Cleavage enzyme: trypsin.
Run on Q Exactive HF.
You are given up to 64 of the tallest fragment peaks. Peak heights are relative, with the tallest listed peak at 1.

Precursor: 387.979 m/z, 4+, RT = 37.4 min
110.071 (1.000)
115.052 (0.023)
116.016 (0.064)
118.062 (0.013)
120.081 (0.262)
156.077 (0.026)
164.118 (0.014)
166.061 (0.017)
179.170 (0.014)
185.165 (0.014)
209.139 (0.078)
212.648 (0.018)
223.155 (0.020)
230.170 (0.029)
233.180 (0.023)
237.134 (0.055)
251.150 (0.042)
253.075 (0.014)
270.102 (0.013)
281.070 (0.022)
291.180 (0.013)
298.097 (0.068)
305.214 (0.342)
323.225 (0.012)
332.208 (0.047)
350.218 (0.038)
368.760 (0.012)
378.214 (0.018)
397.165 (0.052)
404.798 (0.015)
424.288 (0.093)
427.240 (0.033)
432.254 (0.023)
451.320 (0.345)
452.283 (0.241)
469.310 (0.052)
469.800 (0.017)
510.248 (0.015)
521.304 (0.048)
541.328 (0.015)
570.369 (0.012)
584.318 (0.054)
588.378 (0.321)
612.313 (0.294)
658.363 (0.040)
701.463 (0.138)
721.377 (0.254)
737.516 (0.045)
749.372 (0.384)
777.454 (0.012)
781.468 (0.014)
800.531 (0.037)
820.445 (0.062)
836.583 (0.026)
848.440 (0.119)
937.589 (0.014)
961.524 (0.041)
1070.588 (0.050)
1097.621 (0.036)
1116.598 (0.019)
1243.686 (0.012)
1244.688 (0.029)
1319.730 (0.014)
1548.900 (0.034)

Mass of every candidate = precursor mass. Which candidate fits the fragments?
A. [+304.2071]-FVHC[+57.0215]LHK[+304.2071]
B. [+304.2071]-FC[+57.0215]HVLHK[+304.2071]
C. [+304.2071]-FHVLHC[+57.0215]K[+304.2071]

B fits best.

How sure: very high
Assignments: y1 at 451.320; y2 at 588.378; y3 at 701.463; y4 at 800.531; y5 at 937.589; y6 at 1097.621; b1 at 452.283; b2 at 612.313; b3 at 749.372; b4 at 848.440; b5 at 961.524; y2-H2O at 570.369; a1 at 424.288; a2 at 584.318; a3 at 721.377; a4 at 820.445; prec at 1548.900; internal-HV-CO at 209.139; internal-LH-CO at 223.155; internal-HV at 237.134; internal-LH at 251.150; internal-C[+57.0215]H-CO at 270.102; internal-C[+57.0215]H at 298.097; internal-HVL at 350.218; internal-C[+57.0215]HV at 397.165; internal-C[+57.0215]HVL at 510.248; immonium H at 110.071; immonium F at 120.081; intact tag at 305.214